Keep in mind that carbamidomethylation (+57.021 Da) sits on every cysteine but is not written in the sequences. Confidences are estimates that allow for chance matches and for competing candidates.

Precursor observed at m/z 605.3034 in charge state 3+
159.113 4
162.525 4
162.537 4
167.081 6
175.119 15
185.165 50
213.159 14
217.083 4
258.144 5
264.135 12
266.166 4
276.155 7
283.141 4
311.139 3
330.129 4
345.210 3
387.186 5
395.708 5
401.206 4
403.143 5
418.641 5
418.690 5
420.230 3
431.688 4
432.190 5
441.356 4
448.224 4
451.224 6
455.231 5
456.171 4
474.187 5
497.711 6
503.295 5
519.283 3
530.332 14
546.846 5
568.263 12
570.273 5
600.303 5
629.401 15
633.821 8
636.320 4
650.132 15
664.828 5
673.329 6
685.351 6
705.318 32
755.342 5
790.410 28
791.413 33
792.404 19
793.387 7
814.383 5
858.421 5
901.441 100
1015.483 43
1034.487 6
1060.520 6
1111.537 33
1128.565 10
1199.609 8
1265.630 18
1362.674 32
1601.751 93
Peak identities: 185.165 (a2); 213.159 (b2); 217.083 (int SE); 258.144 (y2-H2O); 276.155 (y2); 330.129 (int EEA); 387.186 (y3-H2O); 403.143 (int GSEE); 451.224 (y7 2+); 568.263 (y4); 600.303 (y10 2+); 664.828 (y11 2+); 705.318 (y5); 901.441 (y7); 1015.483 (y8); 1111.537 (y9-NH3); 1128.565 (y9); 1199.609 (y10); 1601.751 (y14)
Peptide call: VLGSEEALNPVHYEEK - 0.99
Precursor error: -0.6 ppm | Intensity explained: 54% | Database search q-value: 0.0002 | Source protein: Amine oxidase (LOC113108170, A0A6P6Q019) | Neutral mass: 1812.888 Da | Order not fixed by the main ion series: V1-L2, G3-E5, P10-V11, Y13-E14, E15-K16

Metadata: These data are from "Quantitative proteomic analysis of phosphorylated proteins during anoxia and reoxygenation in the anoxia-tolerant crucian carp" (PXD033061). Sample species: Carassius carassius. Experimental condition: material: brain; extract: phosphopeptides (TiO2 enrichment). Proteins were proteolysed with trypsin. These spectra were measured on Q Exactive.